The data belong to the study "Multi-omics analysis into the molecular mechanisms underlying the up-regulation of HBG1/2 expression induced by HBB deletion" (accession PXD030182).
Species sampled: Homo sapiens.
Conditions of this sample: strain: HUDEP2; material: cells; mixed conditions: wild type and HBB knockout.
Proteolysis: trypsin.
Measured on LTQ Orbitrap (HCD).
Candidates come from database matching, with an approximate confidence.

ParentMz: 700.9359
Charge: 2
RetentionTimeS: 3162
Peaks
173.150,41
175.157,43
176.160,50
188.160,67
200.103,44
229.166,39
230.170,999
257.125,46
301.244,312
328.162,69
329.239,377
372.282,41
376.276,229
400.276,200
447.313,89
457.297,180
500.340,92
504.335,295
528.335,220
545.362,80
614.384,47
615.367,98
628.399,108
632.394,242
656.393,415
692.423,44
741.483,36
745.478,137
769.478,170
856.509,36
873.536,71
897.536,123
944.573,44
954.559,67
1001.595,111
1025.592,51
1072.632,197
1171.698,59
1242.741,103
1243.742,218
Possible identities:
- [TMT6plex]-VAGAQIQGAK[TMT6plex] (99%)
Mods: a TMT 6/10/11-plex tag on the N-terminus and a TMT 6/10/11-plex tag on K10
Mass error: +1.4 ppm
Explained intensity: 88%
Backbone bonds with an ion: 9 of 9
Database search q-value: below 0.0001
Organism: Homo sapiens
Neutral mass: 1399.857 Da
Explained peaks:
m/z 376.276: y1
m/z 447.313: y2
m/z 504.335: y3
m/z 632.394: y4
m/z 745.478: y5
m/z 873.536: y6
m/z 944.573: y7
m/z 1001.595: y8
m/z 1072.632: y9
m/z 329.239: b1
m/z 400.276: b2
m/z 457.297: b3
m/z 528.335: b4
m/z 656.393: b5
m/z 769.478: b6
m/z 897.536: b7
m/z 954.559: b8
m/z 1025.592: b9
m/z 614.384: y4-H2O
m/z 615.367: y4-NH3
m/z 856.509: y6-NH3
m/z 301.244: a1
m/z 372.282: a2
m/z 500.340: a4
m/z 628.399: a5
m/z 741.483: a6
m/z 692.423: precursor-NH3^2+
m/z 200.103: internal-AQ
m/z 257.125: internal-GAQ
m/z 328.162: internal-AGAQ
m/z 230.170: cleaved tag